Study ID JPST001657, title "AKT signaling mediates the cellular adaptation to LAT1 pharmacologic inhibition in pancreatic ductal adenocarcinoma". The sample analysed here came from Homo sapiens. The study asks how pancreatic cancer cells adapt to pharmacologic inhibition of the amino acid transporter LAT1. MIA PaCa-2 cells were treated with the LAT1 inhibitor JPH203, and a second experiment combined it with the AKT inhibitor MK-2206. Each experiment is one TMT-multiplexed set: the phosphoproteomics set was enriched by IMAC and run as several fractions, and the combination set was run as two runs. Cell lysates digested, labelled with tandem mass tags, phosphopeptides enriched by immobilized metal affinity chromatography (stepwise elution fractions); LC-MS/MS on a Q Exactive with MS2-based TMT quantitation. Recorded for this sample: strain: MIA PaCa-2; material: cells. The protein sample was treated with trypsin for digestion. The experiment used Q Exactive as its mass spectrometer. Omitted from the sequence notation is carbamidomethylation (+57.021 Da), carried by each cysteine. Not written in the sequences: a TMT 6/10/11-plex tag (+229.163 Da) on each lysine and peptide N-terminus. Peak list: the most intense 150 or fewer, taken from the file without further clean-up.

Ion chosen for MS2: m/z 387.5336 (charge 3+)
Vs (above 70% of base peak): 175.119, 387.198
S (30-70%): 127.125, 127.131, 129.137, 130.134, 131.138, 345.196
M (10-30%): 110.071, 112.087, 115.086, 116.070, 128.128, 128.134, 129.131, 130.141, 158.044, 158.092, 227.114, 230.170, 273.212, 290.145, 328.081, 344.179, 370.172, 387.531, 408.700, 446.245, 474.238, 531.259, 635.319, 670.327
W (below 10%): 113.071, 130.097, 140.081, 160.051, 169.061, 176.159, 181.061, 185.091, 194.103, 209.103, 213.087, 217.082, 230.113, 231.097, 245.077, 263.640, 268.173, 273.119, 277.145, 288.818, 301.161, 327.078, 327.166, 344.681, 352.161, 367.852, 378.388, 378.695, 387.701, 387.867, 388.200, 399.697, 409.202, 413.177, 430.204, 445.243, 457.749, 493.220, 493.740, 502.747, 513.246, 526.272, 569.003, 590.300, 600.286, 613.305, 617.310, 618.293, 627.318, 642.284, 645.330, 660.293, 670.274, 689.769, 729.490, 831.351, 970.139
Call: DEGSRPDR, probability 0.99
Modifications: only the fixed ones
Theoretical neutral mass: 1159.5785 Da
Matched intensity: 67%
Bonds covered: 7 of 7
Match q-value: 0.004
Protein: Aspartate--tRNA ligase, mitochondrial (DARS2, Q6PI48)
Protein positions: 267-274
Residues the ladder does not order: none
Fragment matches:
ion	m/z
imm(R-NH3)	112.087
reporter ion	127.125
reporter ion	127.131
reporter ion	128.128
reporter ion	128.134
reporter ion	129.131
reporter ion	129.137
reporter ion	130.134
reporter ion	130.141
reporter ion	131.138
y1-NH3+	158.092
y1+	175.119
int PD-CO	185.091
y3++	194.103
int PD	213.087
whole tag	230.170
y4-NH3++	263.640
y2-NH3+	273.119
y2+	290.145
int GSR	301.161
y6++	344.179
y6++ iso1	344.681
b1+	345.196
y3-NH3+	370.172
b5-H2O++	378.695
prec+++	387.531
prec+++ iso1	387.867
prec+++ iso2	388.200
y7-H2O++	399.697
y7++	408.700
y7++ iso1	409.202
int EGSR	430.204
a2+	446.245
b2+	474.238
b7++	493.740
b3-H2O+	513.246
y4-NH3+	526.272
b3+	531.259
a4+	590.300
b4-H2O+	600.286
y5-NH3+	613.305
b4+	618.293
y6-NH3+	670.327